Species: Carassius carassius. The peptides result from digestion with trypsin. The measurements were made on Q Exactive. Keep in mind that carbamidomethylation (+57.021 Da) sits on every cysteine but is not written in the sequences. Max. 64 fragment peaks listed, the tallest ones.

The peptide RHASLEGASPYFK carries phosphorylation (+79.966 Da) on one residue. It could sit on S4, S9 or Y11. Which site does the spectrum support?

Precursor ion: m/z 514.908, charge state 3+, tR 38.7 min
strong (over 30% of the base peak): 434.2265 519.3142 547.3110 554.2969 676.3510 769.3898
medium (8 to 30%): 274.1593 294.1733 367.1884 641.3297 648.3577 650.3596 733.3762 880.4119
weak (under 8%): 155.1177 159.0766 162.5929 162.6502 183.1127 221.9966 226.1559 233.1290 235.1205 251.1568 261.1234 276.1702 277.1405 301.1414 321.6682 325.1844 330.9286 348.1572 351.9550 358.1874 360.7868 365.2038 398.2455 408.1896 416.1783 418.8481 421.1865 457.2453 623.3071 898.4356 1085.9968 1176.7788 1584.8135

The evidence from y5 at 641.3297, y7 at 769.3898 and y8 at 898.4356 fits S4 and not S9. Take y4 at 554.2969, y5 at 641.3297 and y7 at 769.3898: this evidence fits S4 and not Y11. site: S4 | peptide: RHAS(ph)LEGASPYFK.

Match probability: 0.99
Peak labels:
| m/z | ion |
|---|---|
| 159.08 | internal-AS |
| 233.13 | internal-PY-28 |
| 261.12 | internal-PY |
| 274.16 | b5-98^2+ |
| 276.17 | y2-18 |
| 277.14 | b2-17 |
| 348.16 | internal-SPY |
| 365.20 | b3 |
| 367.19 | b7-98^2+ |
| 408.19 | internal-PYF |
| 416.18 | b7^2+ |
| 434.23 | b4-98 |
| 457.25 | y3 |
| 547.31 | b5-98 |
| 554.30 | y4 |
| 641.33 | y5 |
| 676.35 | b6-98 |
| 733.38 | b7-98 |
| 769.39 | y7 |
| 880.41 | y8-18 |
| 898.44 | y8 |